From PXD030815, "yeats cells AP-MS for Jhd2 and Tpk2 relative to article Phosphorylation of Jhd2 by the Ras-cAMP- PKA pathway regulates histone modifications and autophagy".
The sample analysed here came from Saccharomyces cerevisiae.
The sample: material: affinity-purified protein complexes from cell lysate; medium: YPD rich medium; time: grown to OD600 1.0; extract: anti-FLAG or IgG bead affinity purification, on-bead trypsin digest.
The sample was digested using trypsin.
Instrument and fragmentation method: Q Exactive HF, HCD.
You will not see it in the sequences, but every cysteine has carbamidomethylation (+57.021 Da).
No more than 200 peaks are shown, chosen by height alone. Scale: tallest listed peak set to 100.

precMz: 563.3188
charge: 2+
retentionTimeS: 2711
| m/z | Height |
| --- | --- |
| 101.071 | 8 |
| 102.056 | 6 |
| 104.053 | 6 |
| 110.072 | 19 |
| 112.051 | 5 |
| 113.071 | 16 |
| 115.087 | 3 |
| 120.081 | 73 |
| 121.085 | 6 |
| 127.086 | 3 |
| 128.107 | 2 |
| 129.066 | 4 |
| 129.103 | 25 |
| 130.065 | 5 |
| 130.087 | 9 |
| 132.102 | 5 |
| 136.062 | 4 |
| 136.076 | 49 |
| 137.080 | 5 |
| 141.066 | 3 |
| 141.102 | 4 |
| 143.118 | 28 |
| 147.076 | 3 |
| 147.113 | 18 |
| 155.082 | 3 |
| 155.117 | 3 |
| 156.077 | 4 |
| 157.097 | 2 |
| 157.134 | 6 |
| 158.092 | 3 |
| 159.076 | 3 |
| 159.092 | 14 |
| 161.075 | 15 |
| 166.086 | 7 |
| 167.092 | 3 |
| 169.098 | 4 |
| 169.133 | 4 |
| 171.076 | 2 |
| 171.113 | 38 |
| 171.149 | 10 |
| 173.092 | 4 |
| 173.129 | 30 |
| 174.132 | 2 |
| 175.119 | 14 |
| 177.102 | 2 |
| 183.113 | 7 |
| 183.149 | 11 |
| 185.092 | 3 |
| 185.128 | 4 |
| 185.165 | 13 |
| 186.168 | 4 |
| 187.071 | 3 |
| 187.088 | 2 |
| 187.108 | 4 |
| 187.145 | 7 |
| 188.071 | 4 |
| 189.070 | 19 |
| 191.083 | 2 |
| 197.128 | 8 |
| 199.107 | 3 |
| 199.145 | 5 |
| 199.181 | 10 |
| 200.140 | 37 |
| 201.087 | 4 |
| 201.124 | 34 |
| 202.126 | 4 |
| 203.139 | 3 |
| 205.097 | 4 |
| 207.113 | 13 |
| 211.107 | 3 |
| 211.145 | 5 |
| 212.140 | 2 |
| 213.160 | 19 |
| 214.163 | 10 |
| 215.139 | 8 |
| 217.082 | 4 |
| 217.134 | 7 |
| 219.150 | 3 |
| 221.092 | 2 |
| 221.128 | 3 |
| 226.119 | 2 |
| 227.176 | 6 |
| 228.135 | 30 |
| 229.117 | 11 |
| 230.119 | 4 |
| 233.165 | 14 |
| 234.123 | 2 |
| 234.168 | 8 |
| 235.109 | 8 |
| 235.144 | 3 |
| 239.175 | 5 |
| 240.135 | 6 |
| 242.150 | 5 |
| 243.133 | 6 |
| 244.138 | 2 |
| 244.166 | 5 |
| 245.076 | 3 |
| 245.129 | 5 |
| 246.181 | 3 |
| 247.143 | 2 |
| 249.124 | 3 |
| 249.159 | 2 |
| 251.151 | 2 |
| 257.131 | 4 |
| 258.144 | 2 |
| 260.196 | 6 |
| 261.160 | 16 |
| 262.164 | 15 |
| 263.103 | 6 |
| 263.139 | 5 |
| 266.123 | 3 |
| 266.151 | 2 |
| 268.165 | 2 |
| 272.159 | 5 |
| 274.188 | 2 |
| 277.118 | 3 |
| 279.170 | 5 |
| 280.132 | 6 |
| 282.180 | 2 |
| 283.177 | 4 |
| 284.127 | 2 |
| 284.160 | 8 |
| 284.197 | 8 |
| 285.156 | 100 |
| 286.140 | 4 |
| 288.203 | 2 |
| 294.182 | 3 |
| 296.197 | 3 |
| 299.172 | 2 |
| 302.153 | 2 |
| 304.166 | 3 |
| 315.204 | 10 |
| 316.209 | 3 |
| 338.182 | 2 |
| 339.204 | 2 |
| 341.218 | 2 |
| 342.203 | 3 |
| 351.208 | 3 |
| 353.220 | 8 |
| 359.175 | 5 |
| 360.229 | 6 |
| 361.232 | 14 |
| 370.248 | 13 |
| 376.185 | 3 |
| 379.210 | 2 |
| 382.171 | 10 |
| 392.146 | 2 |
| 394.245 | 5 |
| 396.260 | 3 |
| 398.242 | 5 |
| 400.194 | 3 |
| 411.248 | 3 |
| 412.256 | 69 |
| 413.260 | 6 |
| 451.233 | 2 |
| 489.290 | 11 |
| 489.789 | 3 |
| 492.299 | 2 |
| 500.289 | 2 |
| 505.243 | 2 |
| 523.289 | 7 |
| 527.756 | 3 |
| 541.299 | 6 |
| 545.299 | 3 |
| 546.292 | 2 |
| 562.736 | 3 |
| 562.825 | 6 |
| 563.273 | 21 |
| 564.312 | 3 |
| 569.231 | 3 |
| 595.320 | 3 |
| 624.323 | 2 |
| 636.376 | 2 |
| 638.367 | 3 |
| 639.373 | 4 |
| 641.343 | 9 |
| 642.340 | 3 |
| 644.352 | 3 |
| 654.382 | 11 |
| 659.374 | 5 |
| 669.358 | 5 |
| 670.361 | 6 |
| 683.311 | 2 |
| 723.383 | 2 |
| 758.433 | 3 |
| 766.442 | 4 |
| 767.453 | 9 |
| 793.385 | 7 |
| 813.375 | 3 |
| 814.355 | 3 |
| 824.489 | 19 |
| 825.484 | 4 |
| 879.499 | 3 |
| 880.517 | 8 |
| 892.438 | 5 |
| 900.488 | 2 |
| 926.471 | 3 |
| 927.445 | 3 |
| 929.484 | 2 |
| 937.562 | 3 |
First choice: GMLGLLEPPAK
Probability: 99%
Could also be: n/a
Monoisotopic mass: 1124.6264 Da; Intensity explained: 21%; Precursor neutral mass: 1124.623 Da
Matched peaks:
- y1+, 147.113
- y3+, 315.204
- y4+, 412.256
- y5+, 541.299
- y6+, 654.382
- y8+, 824.489
- b2+, 189.070
- b3+, 302.153
- b4+, 359.175
- y1-H2O+, 129.103
- y1-NH3+, 130.087
- y2-H2O+, 200.140
- y2-NH3+, 201.124
- y4-H2O+, 394.245
- y5-H2O+, 523.289
- y6-H2O+, 636.376
- a2+, 161.075
- immonium E, 102.056
- immonium M, 104.053
- y2-NH3+ isotope, 202.126
- y3+ isotope, 316.209
- y4+ isotope, 413.260